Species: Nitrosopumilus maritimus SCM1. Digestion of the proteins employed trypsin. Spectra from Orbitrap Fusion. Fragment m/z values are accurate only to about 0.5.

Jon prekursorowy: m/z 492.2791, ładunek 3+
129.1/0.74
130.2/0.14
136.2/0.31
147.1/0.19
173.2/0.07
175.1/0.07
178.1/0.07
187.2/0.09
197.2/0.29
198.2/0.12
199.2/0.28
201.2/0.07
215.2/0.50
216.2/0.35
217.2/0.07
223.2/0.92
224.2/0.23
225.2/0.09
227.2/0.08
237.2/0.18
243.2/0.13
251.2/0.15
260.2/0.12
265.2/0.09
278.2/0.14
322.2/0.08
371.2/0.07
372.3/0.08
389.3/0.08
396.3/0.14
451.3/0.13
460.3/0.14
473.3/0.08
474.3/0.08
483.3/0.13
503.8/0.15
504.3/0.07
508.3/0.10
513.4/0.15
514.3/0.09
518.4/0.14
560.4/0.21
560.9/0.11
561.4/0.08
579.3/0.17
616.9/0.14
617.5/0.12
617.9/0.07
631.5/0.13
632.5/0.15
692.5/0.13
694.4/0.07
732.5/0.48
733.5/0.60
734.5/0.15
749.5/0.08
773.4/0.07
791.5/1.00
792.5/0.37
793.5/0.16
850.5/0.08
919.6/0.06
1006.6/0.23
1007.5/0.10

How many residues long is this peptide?
Its length is 13 residues.

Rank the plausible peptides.
* EIIISKPSVTEMK [99%]

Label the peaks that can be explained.
147.1 = y1, 278.2 = y2, 508.3 = y4, 694.4 = y6, 791.5 = y7, 396.3 = y7++, 919.6 = y8, 460.3 = y8++, 1006.6 = y9, 503.8 = y9++, 560.4 = y10++, 616.9 = y11++, 243.2 = b2, 129.1 = y1-H2O, 260.2 = y2-H2O, 389.3 = y3-H2O, 773.4 = y7-H2O, 215.2 = a2, 451.3 = b4-H2O or y8-H2O++, 792.5 = y7 13C, 1007.5 = y9 13C